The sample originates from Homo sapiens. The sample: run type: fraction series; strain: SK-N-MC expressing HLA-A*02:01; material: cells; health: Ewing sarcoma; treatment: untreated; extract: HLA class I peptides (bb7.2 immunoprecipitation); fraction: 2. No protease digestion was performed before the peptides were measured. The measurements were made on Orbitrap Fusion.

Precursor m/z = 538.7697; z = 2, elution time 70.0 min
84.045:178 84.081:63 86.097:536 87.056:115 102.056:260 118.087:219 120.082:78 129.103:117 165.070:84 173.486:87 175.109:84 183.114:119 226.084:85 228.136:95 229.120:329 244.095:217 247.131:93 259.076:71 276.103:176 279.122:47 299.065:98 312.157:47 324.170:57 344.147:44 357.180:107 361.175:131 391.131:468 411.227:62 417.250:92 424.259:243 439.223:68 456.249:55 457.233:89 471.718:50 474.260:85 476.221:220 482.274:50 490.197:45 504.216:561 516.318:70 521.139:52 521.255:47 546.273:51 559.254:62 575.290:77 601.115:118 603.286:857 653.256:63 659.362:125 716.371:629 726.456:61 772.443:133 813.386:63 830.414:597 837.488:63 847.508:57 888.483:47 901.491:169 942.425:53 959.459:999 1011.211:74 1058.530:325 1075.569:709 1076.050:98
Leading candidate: M[Oxidation]QDIVLNEV
Certainty: 99%
Modified residues: oxidation on M1
Matched intensity: 65%
Backbone bonds with an ion: 7 of 8
Neutral mass: 1075.525 Da
Order not shown by the fragments: M1-Q2
Fragment annotation:
84.045 → imm(E-H2O)
86.097 → imm(L/I)
87.056 → imm(N)
102.056 → imm(E)
118.087 → y1
228.136 → int(LN)
229.120 → y2-H2O
244.095 → int(QD)
247.131 → y2
259.076 → b2-NH3
276.103 → b2
344.147 → y3-NH3
357.180 → int(QDI)
361.175 → y3
391.131 → b3
456.249 → y4-H2O
457.233 → y4-NH3
474.260 → y4
476.221 → a4
504.216 → b4
575.290 → a5
603.286 → b5
716.371 → b6
813.386 → b7-NH3
830.414 → b7
942.425 → b8-NH3
959.459 → b8